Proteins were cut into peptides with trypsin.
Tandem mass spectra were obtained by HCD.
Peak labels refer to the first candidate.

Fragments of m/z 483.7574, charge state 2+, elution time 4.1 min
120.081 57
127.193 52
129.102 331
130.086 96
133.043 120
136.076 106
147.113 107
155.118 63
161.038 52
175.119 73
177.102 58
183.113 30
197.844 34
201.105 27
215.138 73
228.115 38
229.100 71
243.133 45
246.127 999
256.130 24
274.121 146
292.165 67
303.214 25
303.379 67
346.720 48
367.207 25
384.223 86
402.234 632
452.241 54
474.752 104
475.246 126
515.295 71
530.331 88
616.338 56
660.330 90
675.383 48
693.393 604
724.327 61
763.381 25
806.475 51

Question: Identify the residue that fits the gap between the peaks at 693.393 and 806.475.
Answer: The gap amounts to 113.082; the matching residue is leucine or isoleucine (L/I) at residue mass 113.084.

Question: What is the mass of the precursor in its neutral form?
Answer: (m/z − 1.00728) × 2 = 965.500 Da.

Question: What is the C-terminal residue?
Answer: Lysine (K)

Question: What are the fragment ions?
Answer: y1 (147.113); y4 (402.234); y5 (530.331); y6 (693.393); y7 (806.475); b2 (274.121); y1-H2O (129.102); y1-NH3 (130.086); y4-H2O (384.223); y6-H2O (675.383); a1 (133.043); a2 (246.127); precursor-H2O 2+ (474.752); precursor-NH3 2+ (475.246); int PGT (256.130); int YK (292.165); Imm-Y (136.076)

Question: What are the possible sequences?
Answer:
  C[Carbamidomethyl]IYKPGTK | 0.99

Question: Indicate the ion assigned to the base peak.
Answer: The signal at m/z 246.127 corresponds to a2, namely the first 2 residues (CI), charge 1+, minus CO.

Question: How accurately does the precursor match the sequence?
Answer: Calculation gives m/z 483.7575, hence an error of -0.2 ppm.

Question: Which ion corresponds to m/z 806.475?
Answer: The ion observed at m/z 806.475 is y7. It represents the last 7 residues (IYKPGTK), charge 1+.

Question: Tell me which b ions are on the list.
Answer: b2.